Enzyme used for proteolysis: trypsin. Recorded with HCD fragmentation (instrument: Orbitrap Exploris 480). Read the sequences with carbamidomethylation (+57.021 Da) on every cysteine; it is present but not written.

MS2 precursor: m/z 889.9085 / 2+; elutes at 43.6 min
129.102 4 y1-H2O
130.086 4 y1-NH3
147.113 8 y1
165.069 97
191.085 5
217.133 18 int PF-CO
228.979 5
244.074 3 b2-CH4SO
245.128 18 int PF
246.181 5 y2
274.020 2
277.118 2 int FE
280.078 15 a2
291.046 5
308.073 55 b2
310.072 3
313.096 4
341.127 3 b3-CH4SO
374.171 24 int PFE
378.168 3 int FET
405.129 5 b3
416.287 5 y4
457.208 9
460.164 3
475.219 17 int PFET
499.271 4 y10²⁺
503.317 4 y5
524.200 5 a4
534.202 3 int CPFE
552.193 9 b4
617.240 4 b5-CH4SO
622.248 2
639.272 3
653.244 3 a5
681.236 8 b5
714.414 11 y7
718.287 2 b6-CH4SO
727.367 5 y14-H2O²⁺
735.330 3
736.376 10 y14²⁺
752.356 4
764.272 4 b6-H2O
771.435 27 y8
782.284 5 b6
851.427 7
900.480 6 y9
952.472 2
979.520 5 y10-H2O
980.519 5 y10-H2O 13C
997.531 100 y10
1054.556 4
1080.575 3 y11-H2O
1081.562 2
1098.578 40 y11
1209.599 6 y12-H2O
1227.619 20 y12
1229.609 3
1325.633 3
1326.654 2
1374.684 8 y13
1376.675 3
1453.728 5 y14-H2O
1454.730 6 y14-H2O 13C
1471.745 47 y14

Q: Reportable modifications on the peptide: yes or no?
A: Reportable modification: yes; oxidation on M1.

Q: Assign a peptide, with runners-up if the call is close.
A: M[Oxidation]CPFETPEGPNSGLVK (99%)